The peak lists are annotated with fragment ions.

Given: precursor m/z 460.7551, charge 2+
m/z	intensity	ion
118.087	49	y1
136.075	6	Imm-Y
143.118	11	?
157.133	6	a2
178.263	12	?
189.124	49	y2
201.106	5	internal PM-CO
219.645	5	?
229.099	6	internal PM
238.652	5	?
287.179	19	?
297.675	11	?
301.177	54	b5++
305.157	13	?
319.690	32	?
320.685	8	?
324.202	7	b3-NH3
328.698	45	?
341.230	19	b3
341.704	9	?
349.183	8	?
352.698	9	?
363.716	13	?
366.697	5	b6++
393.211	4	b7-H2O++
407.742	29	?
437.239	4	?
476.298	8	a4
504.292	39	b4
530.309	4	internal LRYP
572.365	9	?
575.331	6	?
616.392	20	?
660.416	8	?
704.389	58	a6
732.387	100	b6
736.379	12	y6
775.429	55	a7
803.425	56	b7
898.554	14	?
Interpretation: ALRYPMAV (confidence 99%)
Modified residues: none
Formula: C42H69N11O10S
Bonds covered: 6 of 7
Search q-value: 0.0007
Protein match: Large ribosomal subunit protein eL36 (RPL36, Q9Y3U8)
Position in protein: 2-9
Neutral mass: 919.496 Da

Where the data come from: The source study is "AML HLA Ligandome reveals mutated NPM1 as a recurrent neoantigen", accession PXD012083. Species: Homo sapiens. Experimental condition: clinical group: acute myeloid leukemia; extract: HLA-bound peptides (immunoprecipitation). Peptides analyzed as is, no protease digest. Fragmentation was done with HCD.